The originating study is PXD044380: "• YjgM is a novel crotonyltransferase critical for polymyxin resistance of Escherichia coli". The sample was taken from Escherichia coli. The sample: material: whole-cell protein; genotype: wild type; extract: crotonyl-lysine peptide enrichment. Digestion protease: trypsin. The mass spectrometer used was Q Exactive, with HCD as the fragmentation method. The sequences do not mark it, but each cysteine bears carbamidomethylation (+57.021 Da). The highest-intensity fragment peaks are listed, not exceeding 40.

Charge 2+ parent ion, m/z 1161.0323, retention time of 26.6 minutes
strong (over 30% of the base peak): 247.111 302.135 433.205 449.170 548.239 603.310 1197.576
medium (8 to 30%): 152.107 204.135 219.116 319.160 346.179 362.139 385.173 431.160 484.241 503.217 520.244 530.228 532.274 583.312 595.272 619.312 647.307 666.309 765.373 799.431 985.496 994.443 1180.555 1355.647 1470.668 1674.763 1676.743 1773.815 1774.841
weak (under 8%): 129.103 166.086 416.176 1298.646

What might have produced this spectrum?
SDVM(ox)VVGFDGTPDGEK(cr)AVNDGK
ID confidence: 99%
Close rivals: none close

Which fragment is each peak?
204.135 is y2, 319.160 is y3, 433.205 is y4, 532.274 is y5, 603.310 is y6, 799.431 is y7, 985.496 is y9, 1197.576 is y11, 1355.647 is y13, 1470.668 is y14, 1674.763 is y16, 1773.815 is y17, 302.135 is b3, 449.170 is b4, 548.239 is b5, 647.307 is b6, 129.103 is y1-H2O, 416.176 is y4-NH3, 1180.555 is y11-NH3, 385.173 is b4-CH4SO, 431.160 is b4-H2O, 484.241 is b5-CH4SO, 530.228 is b5-H2O, 583.312 is b6-CH4SO, 520.244 is a5, 619.312 is a6, 219.116 is VM(ox)-CO internal, 247.111 is VM(ox) internal, 346.179 is VM(ox)V internal, 362.139 is DVM(ox) internal, 595.272 is PDGEK(cr) internal, 666.309 is PDGEK(cr)A internal

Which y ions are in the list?
y2, y3, y4, y5, y6, y7, y9, y11, y13, y14, y16 and y17.

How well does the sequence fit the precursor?
With a calculated m/z of 1161.0337, the error comes to -1.2 ppm.